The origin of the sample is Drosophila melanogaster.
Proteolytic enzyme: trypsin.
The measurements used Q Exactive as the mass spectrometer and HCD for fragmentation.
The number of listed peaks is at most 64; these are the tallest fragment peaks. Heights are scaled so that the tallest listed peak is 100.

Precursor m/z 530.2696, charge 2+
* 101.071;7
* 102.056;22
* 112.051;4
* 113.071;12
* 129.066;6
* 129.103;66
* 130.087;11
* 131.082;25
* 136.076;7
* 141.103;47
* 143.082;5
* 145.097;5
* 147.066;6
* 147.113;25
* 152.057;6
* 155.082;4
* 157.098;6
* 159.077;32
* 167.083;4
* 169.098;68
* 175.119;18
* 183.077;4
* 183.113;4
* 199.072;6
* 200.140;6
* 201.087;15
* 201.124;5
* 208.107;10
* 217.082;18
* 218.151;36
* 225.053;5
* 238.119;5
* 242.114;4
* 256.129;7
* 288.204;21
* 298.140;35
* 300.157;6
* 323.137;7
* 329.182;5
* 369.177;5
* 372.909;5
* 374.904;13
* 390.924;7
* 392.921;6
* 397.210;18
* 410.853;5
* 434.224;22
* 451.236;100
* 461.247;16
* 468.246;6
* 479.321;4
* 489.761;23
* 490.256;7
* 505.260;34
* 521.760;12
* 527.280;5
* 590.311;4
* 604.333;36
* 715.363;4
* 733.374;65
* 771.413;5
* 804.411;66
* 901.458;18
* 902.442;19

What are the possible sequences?
1) ASPAEVASEAK	0.99

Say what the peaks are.
451.236 y9 2+
169.098 internal PA
129.103 y1-H2O
804.411 y8
733.374 y7
141.103 internal PA-CO
218.151 y2
604.333 y6
298.140 internal PAE
505.260 y5
159.077 b2
147.113 y1
131.082 a2
102.056 imm. E
434.224 y4
217.082 internal SE
901.458 y9
397.210 internal PAEV
201.087 internal AE
521.760 prec-NH3 2+
130.087 y1-NH3
256.129 b3
200.140 y2-H2O
199.072 internal SE-H2O
300.157 internal AEV
468.246 internal PAEVA
329.182 y3-H2O
201.124 y2-NH3
238.119 b3-H2O
183.077 internal AE-H2O
715.363 y7-H2O

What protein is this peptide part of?
Liquid facets-Related, isoform D (lqfR, Q8IN05), residues 250 to 260.